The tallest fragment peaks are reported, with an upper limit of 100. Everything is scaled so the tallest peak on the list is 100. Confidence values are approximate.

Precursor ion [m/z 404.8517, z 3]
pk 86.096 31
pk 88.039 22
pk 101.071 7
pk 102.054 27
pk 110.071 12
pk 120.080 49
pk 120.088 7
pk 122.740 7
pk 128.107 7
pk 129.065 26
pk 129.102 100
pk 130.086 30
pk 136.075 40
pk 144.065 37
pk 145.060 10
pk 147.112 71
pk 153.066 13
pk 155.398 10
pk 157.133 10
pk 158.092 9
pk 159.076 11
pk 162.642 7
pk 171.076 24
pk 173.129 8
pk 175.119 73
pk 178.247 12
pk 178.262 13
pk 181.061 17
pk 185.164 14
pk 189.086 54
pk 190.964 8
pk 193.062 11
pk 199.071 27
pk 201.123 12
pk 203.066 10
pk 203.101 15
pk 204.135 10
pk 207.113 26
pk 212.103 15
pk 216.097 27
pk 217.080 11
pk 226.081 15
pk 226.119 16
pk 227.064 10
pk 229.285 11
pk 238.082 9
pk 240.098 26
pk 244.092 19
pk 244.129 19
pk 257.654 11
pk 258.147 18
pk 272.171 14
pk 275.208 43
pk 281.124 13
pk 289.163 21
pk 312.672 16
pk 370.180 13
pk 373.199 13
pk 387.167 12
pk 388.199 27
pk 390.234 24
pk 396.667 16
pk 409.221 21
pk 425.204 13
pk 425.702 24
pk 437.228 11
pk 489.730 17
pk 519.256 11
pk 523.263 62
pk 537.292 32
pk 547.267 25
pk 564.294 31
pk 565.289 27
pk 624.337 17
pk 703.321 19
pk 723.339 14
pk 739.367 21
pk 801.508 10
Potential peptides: {"DTEQDSFDKK": 0.98}
Modifications: none
Chemical formula: C50H77N13O22
Precursor error: +2.2 ppm
Share of listed intensity explained: 35%
Backbone bonds with an ion: 6 of 9
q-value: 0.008
Observed mass: 1211.533 Da
Order not fixed by the main ion series: D1-T2, E3-Q4, S6-F7
Assignments:
88.039 → a1
101.071 → Q immonium
102.054 → E immonium
120.080 → F immonium
129.102 → y1-H2O
130.086 → y1-NH3
147.112 → y1
189.086 → a2
199.071 → b2-H2O
217.080 → b2
275.208 → y2
312.672 → y5++
370.180 → y6++
390.234 → y3
425.204 → y7-H2O++
425.702 → y7-NH3++
489.730 → y8-H2O++
624.337 → y5
739.367 → y6

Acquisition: Conditions of this sample: organism: Saccharomyces cerevisiae. Digested with trypsin. The method of fragmentation was HCD.